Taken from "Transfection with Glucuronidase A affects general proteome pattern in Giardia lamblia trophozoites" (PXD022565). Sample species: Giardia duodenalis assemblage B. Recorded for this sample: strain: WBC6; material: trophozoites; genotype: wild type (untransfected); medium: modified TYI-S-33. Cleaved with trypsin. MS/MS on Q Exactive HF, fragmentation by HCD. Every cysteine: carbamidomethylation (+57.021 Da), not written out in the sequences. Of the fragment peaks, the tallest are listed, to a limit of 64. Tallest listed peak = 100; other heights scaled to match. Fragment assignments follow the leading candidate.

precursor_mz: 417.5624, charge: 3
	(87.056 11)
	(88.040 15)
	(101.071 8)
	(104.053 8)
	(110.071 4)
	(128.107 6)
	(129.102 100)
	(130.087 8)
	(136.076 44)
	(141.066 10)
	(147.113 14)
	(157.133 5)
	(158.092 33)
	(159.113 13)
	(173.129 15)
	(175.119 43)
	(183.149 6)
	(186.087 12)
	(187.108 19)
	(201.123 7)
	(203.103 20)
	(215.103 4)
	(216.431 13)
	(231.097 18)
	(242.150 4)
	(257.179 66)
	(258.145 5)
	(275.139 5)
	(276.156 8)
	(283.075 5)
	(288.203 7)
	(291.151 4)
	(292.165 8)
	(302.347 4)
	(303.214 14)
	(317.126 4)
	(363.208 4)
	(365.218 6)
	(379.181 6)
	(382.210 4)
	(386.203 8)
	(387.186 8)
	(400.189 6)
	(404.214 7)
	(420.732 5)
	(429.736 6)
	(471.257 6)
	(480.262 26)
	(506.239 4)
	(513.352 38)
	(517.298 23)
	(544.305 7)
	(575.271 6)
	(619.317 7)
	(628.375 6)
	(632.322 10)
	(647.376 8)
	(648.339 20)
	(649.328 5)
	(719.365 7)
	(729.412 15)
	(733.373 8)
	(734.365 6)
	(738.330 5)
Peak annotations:
m/z 175.119: y1 +R
m/z 303.214: y2 +K
m/z 513.352: y4 +PI
m/z 257.179: y4²⁺
m/z 628.375: y5 +D
m/z 365.218: y6²⁺ +T
m/z 429.736: y7²⁺ +E
m/z 480.262: y8²⁺ +T
m/z 544.305: y9²⁺ +K
m/z 363.208: y9³⁺
m/z 292.165: b2 +YK
m/z 738.330: b6
m/z 158.092: y1-NH3
m/z 420.732: y7-H2O²⁺
m/z 471.257: y8-H2O²⁺
m/z 275.139: b2-NH3
m/z 88.040: D immonium
m/z 136.076: Y immonium
Proposed peptide: YKTETDPIKR (confidence 99%)
PTMs: none
Molecular formula: C55H91N15O18
Theoretical neutral mass: 1249.6667 Da
Bond coverage: 8 of 9
Precursor neutral mass: 1249.665 Da
Order not fixed by the main ion series: P7-I8